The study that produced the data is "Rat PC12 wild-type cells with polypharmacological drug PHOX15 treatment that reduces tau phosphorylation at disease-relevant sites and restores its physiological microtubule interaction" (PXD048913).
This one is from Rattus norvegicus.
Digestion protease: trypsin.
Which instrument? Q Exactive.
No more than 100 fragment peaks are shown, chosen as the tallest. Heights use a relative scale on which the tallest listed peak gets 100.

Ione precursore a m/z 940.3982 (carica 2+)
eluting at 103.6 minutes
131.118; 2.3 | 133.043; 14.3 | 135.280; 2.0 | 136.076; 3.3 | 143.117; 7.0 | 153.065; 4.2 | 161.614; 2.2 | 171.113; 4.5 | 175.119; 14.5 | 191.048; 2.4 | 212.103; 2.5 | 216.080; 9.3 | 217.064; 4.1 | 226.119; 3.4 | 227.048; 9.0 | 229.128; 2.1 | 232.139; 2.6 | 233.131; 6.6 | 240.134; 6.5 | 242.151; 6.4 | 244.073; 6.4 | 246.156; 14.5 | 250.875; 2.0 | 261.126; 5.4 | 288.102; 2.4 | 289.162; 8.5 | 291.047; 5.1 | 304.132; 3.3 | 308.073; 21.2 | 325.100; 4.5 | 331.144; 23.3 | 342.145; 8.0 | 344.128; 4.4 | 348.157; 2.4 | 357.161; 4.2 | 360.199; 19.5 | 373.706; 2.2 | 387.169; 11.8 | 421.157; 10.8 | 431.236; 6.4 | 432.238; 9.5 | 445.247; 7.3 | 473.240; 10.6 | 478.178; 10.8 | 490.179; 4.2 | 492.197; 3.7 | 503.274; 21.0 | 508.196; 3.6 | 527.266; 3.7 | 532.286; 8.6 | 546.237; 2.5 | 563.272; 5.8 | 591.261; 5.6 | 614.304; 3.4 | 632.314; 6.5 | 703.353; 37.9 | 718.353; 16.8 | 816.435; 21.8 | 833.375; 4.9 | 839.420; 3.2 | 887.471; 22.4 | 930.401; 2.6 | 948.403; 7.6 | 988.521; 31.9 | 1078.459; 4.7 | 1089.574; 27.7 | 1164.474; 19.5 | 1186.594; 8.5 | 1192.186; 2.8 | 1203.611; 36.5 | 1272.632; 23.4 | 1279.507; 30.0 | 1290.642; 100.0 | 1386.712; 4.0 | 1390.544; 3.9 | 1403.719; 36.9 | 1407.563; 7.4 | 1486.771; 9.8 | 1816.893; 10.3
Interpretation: (pyro)-QTFLQDSEDDGETAAGGR
Conf.: 99%
Modified residues: cyclisation to pyroglutamate on the N-terminus | Molecular formula: C76H114N22O34 | Calculated mass: 1878.7868 Da | Mass error: -2.6 ppm | Share of listed intensity explained: 21% | Cleavages seen: 12 of 17 | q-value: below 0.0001 | From protein: Protein IMPACT (Impact, Q5GFD9) | Protein positions: 228-245 | Taxon: Rattus norvegicus | Precursor neutral mass: 1878.782 Da | Order not shown by the fragments: Q1-L4, S7-E8, G11-E12
Peak labels:
mz,ion
175.119,y1
232.139,y2
289.162,y3
342.145,b3-H2O
360.199,y4
431.236,y5
445.247,a4
473.240,b4
532.286,y6
718.353,y8
833.375,y9
948.403,y10
1164.474,y12
1279.507,y13
1390.544,y14-NH3
1407.563,y14
Likely co-fragmented peptide: AVC(cam)M(ox)LSNTTAIAEAWAR (2+, m/z 940.95): b2 171.113, y2 246.156, b3 331.144, y3 432.238, b4 478.178, y4 503.274, b5 591.261, y5 632.314, y6 703.353, y7 816.435, y8 887.471, y9 988.521, y10 1089.574, y11 1203.611, y12 1290.642, y13 1403.719